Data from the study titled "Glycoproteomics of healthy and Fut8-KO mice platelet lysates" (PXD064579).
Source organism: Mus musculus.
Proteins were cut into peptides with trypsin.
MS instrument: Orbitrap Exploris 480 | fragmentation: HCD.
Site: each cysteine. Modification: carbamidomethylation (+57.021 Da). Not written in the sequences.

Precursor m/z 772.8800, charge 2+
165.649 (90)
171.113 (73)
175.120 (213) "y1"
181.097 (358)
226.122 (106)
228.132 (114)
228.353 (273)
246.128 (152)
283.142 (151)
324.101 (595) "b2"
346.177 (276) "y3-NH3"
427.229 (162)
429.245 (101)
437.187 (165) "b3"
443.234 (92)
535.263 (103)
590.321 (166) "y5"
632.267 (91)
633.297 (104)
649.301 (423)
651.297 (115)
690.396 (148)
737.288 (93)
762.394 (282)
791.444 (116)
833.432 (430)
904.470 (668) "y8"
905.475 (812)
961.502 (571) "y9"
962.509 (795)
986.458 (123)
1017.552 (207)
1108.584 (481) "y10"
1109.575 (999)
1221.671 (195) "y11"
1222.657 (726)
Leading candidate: YCLFGNTVNLTSR
Certainty: confident, 99%
Formula: C67H105N19O21S
Theoretical neutral mass: 1543.7453 Da
Precursor error: +0.1 ppm
Matched intensity: 32%
Bonds covered: 6 of 12
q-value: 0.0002
Protein match: Guanylate cyclase soluble subunit beta-1 (Gucy1b1, O54865)
Organism: Mus musculus
Order taken from the database: Y1-C2, N6-V8, N9-S12
Probably mixed in: DKAPGQLECETAIAALNSCLR, charge 3, m/z 773.05; its peaks: y4 535.26, y6 762.39, y7 833.43, y9 1017.55